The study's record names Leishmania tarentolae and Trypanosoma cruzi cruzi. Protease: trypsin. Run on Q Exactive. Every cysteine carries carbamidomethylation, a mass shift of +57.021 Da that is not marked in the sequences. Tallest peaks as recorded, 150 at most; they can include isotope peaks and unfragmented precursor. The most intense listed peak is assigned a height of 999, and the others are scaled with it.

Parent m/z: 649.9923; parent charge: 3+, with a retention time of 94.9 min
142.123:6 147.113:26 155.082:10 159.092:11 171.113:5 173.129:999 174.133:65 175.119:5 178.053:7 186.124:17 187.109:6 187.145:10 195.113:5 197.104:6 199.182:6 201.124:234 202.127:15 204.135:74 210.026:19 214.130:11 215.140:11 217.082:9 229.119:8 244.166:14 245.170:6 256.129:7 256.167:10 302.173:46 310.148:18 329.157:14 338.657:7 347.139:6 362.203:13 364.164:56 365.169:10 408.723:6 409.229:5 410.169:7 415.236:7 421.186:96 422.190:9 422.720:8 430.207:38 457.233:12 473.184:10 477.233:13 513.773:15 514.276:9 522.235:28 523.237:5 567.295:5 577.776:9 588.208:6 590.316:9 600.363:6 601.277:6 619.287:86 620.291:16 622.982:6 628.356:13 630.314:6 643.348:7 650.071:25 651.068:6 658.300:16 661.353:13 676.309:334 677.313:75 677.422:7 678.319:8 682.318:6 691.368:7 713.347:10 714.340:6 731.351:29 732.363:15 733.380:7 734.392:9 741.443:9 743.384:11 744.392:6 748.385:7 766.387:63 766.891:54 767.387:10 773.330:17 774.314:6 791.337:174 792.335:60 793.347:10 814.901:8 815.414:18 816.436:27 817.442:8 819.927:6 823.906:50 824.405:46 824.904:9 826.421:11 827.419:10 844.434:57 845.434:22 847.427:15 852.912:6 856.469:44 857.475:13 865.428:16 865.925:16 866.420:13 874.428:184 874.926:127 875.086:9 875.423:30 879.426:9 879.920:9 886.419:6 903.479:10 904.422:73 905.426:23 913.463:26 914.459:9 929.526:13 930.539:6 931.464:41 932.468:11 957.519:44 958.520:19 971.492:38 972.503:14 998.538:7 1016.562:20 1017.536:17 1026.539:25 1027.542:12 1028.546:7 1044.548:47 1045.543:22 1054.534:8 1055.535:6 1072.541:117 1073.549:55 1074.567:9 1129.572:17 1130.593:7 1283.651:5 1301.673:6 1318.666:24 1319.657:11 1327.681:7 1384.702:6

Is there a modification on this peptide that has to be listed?
Yes: deamidation on N4.

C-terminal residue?
Residue: lysine (K).

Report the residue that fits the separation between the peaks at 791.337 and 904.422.
The separation is 113.085, consistent with leucine or isoleucine (L/I) at residue mass 113.084.

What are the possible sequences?
1. SLTN[+0.9840]GRPGFIIDGPTGCGK: 98%

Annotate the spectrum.
y1+ at 147.113, PG internal at 155.082, a2+ at 173.129, a2+ isotope at 174.133, y2-H2O+ at 186.124, y2-NH3+ at 187.109, LT-CO internal at 187.145, b2+ at 201.124, b2+ isotope at 202.127, y2+ at 204.135, GR internal at 214.130, LT internal at 215.140, TN[+0.9840] internal at 217.082, ID internal at 229.119, GPT internal at 256.129, b3+ at 302.173, y6++ at 310.148, N[+0.9840]GR internal at 329.157, y7++ at 338.657, y3-NH3+ at 347.139, y3+ at 364.164, y3+ isotope at 365.169, PGFI internal at 415.236, y4+ at 421.186, y4+ isotope at 422.190, TN[+0.9840]GR internal at 430.207, b9-H2O++ at 457.233, PTGCG internal at 473.184, b10-H2O++ at 513.773, b10-H2O++ isotope at 514.276, y5+ at 522.235, y5+ isotope at 523.237, y6-H2O+ at 601.277, y6+ at 619.287, y6+ isotope at 620.291, PGFIID internal at 643.348, y7-H2O+ at 658.300, y7+ at 676.309, y7+ isotope at 677.313, y7+ 2nd isotope at 678.319, y15++ at 766.387, y15++ isotope at 766.891, y15++ 2nd isotope at 767.387, y8-H2O+ at 773.330, y8-NH3+ at 774.314, y8+ at 791.337, y8+ isotope at 792.335, y16-H2O++ at 814.901, y16++ at 823.906, y16++ isotope at 824.405, y16++ 2nd isotope at 824.904, y17-H2O++ at 865.428, y17-H2O++ isotope at 865.925, y17-H2O++ 2nd isotope at 866.420, y17++ at 874.428, y17++ isotope at 874.926, y17++ 2nd isotope at 875.423, y9+ at 904.422, y9+ isotope at 905.426, b9-H2O+ at 913.463, b9-H2O+ isotope at 914.459, b9+ at 931.464, b9+ isotope at 932.468, b10-H2O+ at 1026.539, b10-H2O+ isotope at 1027.542, b10-H2O+ 2nd isotope at 1028.546, b10+ at 1044.548, b10+ isotope at 1045.543